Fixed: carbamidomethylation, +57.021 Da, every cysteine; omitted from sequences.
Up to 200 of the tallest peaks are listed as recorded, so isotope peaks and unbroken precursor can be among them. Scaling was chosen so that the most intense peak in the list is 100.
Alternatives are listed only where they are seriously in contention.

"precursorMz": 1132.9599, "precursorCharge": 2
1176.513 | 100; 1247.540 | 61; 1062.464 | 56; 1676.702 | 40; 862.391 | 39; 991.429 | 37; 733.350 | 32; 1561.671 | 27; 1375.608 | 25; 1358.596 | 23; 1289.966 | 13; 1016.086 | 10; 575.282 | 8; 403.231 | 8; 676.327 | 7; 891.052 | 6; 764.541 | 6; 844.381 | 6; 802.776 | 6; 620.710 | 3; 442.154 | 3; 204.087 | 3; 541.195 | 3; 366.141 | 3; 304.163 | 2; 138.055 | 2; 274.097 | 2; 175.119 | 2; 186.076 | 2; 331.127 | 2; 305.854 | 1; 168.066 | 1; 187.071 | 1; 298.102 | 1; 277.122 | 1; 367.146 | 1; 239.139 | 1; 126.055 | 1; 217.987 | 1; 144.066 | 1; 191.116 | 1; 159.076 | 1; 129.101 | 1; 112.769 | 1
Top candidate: SGEGEEDGEQANAEEGTGDVER
Probability: 99%
Modified residues: none; Formula: C86H133N27O45; Share of listed intensity explained: 88%; Backbone bonds with an ion: 15 of 21; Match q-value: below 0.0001; Source protein: Dymeclin (BN1205_072400, B9QAS4); Location: 568-589
What each peak is: 159.076 [int GT], 175.119 [y1], 187.071 [int GE], 304.163 [y2], 331.127 [b4], 403.231 [y3], 442.154 [b5-H2O], 575.282 [y5], 676.327 [y6], 733.350 [y7], 844.381 [y8-H2O], 862.391 [y8], 991.429 [y9], 1062.464 [y10], 1176.513 [y11], 1247.540 [y12], 1358.596 [y13-NH3], 1375.608 [y13], 1561.671 [y15], 1676.702 [y16]

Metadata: Organisms in this study: Homo sapiens and Toxoplasma gondii RH. For digestion, trypsin was used. The measurements were made on Q Exactive HF.